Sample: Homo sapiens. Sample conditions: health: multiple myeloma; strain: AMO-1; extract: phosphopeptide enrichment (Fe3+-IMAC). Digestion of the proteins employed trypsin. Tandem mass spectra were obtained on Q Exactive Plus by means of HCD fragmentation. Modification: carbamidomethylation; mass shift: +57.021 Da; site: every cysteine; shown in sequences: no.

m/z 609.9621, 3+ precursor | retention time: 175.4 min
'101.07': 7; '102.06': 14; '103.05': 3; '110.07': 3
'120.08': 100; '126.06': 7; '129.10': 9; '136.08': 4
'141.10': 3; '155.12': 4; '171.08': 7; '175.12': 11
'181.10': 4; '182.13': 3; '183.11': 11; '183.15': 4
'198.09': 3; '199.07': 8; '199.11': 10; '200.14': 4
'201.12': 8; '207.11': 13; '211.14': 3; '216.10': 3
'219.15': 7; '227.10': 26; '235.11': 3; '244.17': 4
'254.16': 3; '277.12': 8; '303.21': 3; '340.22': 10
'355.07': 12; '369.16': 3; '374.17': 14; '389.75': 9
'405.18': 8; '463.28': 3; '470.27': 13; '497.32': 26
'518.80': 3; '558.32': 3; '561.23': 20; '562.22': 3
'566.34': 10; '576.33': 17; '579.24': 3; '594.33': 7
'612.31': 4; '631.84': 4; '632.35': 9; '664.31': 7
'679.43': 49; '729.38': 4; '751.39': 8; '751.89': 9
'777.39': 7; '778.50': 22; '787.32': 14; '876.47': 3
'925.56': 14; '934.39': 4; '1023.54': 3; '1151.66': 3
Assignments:
  120.08 F immonium
  679.43 y6-H3PO4
  227.10 internal EP
  497.32 y4
  778.50 y7-H3PO4
  561.23 b5-H2O
  576.33 y10-H3PO4 2+
  102.06 E immonium
  925.56 y8-H3PO4
  374.17 internal FEP
  787.32 b7-H2O
  207.11 internal SF-CO
  199.11 internal EP-CO
  340.22 y6-H3PO4 2+
  566.34 y5-H3PO4
  129.10 y1-H2O
  389.75 y7-H3PO4 2+
  277.12 internal FE
  199.07 b2-NH3
  664.31 y5
  777.39 y6
  101.07 a1
  244.17 y2
  934.39 b8-H2O
  1151.66 y10-H3PO4
  1023.54 y8
  235.11 internal SF
  876.47 y7
  579.24 b5
  254.16 internal PR
  198.09 b2-H2O
  216.10 b2
  562.22 b5-NH3
  463.28 y8-H3PO4 2+
Plausible peptides: {"QSSFEPEFVIS(+79.97)PRPK": "secure"}
Error: +2.2 ppm
Bond coverage: 8 of 14
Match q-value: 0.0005
Protein match: RecQ-mediated genome instability protein 1 (RMI1, Q9H9A7)
Location: 282-296
Organism: Homo sapiens
Observed mass: 1826.864 Da
Residues the ladder does not order: Q1-S2, S3-E5, P6-E7, P12-R13, P14-K15